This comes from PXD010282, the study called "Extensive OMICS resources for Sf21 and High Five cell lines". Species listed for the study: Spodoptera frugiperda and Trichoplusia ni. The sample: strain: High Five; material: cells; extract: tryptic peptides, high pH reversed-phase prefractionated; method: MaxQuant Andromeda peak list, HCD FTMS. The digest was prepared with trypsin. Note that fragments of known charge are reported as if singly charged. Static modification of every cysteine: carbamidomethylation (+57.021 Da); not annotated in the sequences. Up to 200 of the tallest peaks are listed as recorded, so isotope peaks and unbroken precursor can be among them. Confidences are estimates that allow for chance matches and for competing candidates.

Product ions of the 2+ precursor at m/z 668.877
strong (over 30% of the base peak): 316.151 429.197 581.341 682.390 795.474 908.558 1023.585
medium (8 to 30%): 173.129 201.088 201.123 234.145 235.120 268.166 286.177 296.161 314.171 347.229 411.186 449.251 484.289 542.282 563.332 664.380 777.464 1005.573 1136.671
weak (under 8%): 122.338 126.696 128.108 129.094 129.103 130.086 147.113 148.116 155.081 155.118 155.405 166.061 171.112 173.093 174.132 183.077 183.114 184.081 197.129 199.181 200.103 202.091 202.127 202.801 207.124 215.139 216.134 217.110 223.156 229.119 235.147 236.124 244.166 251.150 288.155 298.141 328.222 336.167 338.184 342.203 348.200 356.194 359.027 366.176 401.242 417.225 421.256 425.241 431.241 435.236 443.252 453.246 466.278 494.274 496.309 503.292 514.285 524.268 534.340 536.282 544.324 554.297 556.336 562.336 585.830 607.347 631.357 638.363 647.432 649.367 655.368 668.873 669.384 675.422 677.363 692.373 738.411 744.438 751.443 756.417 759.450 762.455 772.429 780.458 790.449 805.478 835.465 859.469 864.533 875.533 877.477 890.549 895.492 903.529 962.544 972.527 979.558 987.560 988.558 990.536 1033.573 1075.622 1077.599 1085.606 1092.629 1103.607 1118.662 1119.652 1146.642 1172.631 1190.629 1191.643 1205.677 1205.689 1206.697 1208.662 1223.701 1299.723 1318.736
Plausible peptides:
1. (+42.01)-ASLDLLTPHLSK, probability 99%
Modified residues: acetylation on the N-terminus
Chemical formula: C60H101N15O19
Matched intensity: 89%
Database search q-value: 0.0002
Peak annotations: 147.113 y1, 234.145 y2, 347.229 y3, 484.289 y4, 581.341 y5, 682.390 y6, 795.474 y7, 908.558 y8, 1023.585 y9, 1136.671 y10, 1223.701 y11, 201.088 b2, 314.171 b3, 429.197 b4, 542.282 b5, 655.368 b6, 756.417 b7, 990.536 b9, 1103.607 b10, 129.103 y1-H2O, 130.086 y1-NH3, 216.134 y2-H2O, 466.278 y4-H2O, 563.332 y5-H2O, 664.380 y6-H2O, 777.464 y7-H2O, 890.549 y8-H2O, 1005.573 y9-H2O, 503.292 y9-H2O^2+, 1118.662 y10-H2O, 1205.689 y11-H2O, 183.077 b2-H2O, 296.161 b3-H2O, 411.186 b4-H2O, 524.268 b5-H2O, 738.411 b7-H2O, 835.465 b8-H2O, 1085.606 b10-H2O, 1172.631 b11-H2O, 173.093 a2, 286.177 a3, 514.285 a5, 1075.622 a10, 173.129 int(SL-CO), 183.114 int(SL-H2O), 197.129 int(LT-H2O), 201.123 int(SL), 207.124 int(PH-CO), 215.139 int(LT), 223.156 int(HL-CO), 229.119 int(LD), 235.120 int(PH), 251.150 int(HL), 298.141 int(SLD-H2O), 316.151 int(SLD), 328.222 int(LLT), 336.167 int(TPH), 338.184 int(HLS), 342.203 int(LDL), 435.236 int(PHLS), 443.252 int(DLLT), 449.251 int(LTPH), 148.116 y1 iso1, 174.132 int(SL-CO) iso1, 184.081 b2-H2O iso1, 202.091 b2 iso1, 202.127 int(SL) iso1, 235.147 y2 iso1, 236.124 int(PH) iso1, 1206.697 y11-H2O iso1